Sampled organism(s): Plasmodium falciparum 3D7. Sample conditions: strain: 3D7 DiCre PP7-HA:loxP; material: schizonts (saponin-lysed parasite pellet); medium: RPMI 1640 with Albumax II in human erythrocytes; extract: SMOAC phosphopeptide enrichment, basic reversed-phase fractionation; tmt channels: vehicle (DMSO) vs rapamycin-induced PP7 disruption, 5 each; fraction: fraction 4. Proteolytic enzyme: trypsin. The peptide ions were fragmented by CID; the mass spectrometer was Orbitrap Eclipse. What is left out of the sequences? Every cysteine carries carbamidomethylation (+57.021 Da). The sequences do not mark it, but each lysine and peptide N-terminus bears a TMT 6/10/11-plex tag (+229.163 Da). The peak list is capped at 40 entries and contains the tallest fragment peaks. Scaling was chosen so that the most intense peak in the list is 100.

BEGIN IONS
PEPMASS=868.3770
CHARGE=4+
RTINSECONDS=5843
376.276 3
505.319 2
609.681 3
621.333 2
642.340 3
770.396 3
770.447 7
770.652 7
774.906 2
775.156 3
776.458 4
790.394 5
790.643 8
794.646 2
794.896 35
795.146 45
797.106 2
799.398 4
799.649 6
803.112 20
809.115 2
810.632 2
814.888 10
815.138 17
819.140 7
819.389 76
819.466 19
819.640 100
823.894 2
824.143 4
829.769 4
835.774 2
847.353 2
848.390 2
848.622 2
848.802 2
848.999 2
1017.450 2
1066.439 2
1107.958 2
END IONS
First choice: NNNCS(+79.97)FMSS(+79.97)DKLDT(+79.97)EKS(+79.97)EK 0.25; else NNNCS(+79.97)FMS(+79.97)SDKLDT(+79.97)EKS(+79.97)EK 0.25; else NNNCSFMS(+79.97)S(+79.97)DKLDT(+79.97)EKS(+79.97)EK 0.15
Peak identities (best match):
376.28 y1
505.32 y2
621.33 y6-H3PO4++
642.34 y9+++
1017.45 b13-H3PO4++
1066.44 b13++
1107.96 b14-H3PO4++